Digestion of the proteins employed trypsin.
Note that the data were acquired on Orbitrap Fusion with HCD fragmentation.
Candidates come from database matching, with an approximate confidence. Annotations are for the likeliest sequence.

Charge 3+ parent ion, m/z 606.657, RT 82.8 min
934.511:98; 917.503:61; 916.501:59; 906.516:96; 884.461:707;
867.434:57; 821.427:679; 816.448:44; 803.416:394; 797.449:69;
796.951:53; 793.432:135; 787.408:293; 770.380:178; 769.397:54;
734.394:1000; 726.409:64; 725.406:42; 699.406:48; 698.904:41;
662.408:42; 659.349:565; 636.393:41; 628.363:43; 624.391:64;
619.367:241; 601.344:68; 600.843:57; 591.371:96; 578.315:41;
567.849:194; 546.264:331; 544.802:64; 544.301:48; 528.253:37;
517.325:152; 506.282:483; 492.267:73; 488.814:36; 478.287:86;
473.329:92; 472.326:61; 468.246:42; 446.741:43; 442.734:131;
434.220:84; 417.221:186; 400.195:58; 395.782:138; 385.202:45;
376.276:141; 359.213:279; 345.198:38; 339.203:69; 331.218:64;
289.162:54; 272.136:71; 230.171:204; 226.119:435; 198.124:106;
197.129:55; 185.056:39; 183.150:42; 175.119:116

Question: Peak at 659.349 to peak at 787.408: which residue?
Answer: The gap comes to 128.059. The residue that fits is glutamine (Q), residue mass 128.059.

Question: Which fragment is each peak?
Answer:
* 175.119 = y1
* 198.124 = PQ-CO internal
* 226.119 = PQ internal
* 230.171 = intact tag
* 272.136 = y2-NH3
* 289.162 = y2
* 331.218 = a1
* 339.203 = LPQ internal
* 359.213 = b1
* 385.202 = y6-H2O 2+
* 400.195 = y3-NH3
* 417.221 = y3
* 434.220 = y7-NH3 2+
* 442.734 = y7 2+
* 468.246 = PQIE internal
* 478.287 = a2
* 506.282 = b2
* 528.253 = y4-H2O
* 546.264 = y4
* 591.371 = a3
* 619.367 = b3
* 659.349 = y5
* 734.394 = b4
* 769.397 = y6-H2O
* 770.380 = y6-NH3
* 787.408 = y6
* 793.432 = a5
* 803.416 = b5-H2O
* 821.427 = b5
* 867.434 = y7-NH3
* 884.461 = y7
* 906.516 = a6
* 916.501 = b6-H2O
* 917.503 = b6-H2O M+1
* 934.511 = b6

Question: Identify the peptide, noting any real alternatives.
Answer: (+229.16)-EFIDSLPQIEQNR, probability 0.99

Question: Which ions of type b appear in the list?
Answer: b1, b2, b3, b4, b5 and b6.

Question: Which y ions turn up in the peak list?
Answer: y1, y2, y3, y4, y5, y6 and y7.

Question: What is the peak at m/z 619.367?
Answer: m/z 619.367 = b3; the first 3 residues (EFI), charge 1+.